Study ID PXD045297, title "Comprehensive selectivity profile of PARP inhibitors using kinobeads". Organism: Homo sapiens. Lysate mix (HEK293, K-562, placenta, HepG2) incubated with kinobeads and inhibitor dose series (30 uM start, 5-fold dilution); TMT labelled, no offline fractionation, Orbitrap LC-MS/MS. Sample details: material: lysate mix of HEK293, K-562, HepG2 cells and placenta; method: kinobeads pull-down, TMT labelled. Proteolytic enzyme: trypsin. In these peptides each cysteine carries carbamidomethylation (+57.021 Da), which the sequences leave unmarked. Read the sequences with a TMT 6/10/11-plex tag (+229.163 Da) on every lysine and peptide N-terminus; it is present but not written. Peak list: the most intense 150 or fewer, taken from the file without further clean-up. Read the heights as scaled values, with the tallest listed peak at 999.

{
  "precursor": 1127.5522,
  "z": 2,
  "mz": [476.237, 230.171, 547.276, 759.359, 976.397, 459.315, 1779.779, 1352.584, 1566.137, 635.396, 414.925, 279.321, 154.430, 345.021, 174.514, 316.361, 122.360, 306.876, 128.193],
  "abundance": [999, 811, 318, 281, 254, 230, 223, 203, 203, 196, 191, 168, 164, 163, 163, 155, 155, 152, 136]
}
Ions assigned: 476.237 b2 +MD, 547.276 b3 +A, 759.359 b5 +PD, 976.397 b7 +GC, 459.315 y2-CH4SO, 230.171 tag ion
Peptide call: MDAPDGCPPAVYEVM[Oxidation]K
Chance of being right: 0.75
Measured neutral mass: 2253.090 Da